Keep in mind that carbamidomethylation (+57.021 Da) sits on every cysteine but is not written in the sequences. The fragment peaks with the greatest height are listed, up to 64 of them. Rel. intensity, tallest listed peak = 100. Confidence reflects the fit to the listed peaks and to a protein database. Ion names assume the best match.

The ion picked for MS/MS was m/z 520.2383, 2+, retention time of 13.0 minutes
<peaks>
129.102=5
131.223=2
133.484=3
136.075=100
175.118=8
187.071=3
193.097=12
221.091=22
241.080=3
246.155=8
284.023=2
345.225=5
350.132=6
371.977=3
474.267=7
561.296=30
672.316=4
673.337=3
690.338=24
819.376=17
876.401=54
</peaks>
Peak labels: 175.118 (y1 +R); 246.155 (y2 +A); 345.225 (y3 +V); 474.267 (y4 +E); 561.296 (y5 +S); 690.338 (y6 +E); 819.376 (y7 +E); 876.401 (y8 +G); 221.091 (b2 +YG); 350.132 (b3 +E); 193.097 (a2); 187.071 (int GE); 136.075 (Y immonium)
Top hit: YGEESEVAR
Conf.: 99%
Elemental formula: C43H66N12O18 | Calculated monoisotopic mass: 1038.4618 Da | Mass error: +0.2 ppm | Matched intensity: 92% | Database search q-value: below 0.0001 | Source protein: mannose-6-phosphate isomerase (C05C8.7, O16315)

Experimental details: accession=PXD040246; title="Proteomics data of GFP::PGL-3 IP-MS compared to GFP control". Derived from Caenorhabditis elegans. Conditions of this sample: material: embryos; treatment: heat stress (26 °C); extract: GFP-Trap immunoprecipitation. Proteins were proteolysed with trypsin. Fragmentation: HCD; instrument: Orbitrap Exploris 480.